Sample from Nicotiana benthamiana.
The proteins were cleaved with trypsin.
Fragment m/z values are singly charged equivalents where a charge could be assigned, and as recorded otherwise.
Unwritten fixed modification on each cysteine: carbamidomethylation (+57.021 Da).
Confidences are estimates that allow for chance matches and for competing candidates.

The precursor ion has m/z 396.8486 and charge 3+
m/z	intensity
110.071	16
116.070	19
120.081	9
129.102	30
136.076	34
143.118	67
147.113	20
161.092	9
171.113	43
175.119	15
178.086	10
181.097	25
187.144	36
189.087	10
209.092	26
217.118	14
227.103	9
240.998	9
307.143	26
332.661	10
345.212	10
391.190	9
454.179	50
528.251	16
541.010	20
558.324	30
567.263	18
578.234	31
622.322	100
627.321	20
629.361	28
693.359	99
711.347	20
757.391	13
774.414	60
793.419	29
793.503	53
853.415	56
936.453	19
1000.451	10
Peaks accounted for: 175.119 is y1; 391.190 is y3; 528.251 is y4; 627.321 is y5; 853.415 is y7; 1000.451 is y8; 189.087 is b2; 936.453 is y8-CH4SO; 161.092 is a2; 110.071 is immonium H
ID: STM[+15.9949]PEVHSER
ID confidence: probable
Not ruled out: -
Calculated mass: 1187.5241 Da; Explained intensity: 16%; Neutral mass: 1187.524 Da; Order taken from the database: S1-T2, P4-E5, S8-E9